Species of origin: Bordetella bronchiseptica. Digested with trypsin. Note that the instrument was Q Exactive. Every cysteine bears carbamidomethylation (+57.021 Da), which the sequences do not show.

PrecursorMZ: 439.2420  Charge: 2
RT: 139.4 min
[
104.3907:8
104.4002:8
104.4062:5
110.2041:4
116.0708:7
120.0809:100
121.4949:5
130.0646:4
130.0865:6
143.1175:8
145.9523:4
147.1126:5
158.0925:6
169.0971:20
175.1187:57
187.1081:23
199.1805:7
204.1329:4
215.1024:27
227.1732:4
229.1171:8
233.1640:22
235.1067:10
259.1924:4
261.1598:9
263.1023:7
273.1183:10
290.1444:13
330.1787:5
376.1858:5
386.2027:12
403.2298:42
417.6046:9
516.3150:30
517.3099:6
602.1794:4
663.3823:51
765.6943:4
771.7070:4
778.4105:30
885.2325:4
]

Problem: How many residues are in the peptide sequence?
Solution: It has 7 residues.

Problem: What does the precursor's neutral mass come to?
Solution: The neutral mass is 876.469 Da, from (m/z − 1.00728) × 2.

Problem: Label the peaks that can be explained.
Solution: 120.0809 -> immonium F, 158.0925 -> y1-NH3, 175.1187 -> y1, 187.1081 -> a2, 199.1805 -> int IL-CO, 215.1024 -> b2, 227.1732 -> int IL, 229.1171 -> int LD, 233.1640 -> int FI-CO, 235.1067 -> int DF-CO, 261.1598 -> int FI, 263.1023 -> int DF, 273.1183 -> y2-NH3, 290.1444 -> y2, 376.1858 -> int DFI, 386.2027 -> y3-NH3, 403.2298 -> y3, 516.3150 -> y4, 663.3823 -> y5, 778.4105 -> y6

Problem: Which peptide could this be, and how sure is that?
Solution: VDFILDR (confidence 99%)

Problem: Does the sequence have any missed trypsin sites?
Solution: No, none.

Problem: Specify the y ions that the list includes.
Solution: y1, y2, y3, y4, y5 and y6.

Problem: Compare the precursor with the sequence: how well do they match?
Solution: theoretical_mz=439.2425; error=-1.2 ppm.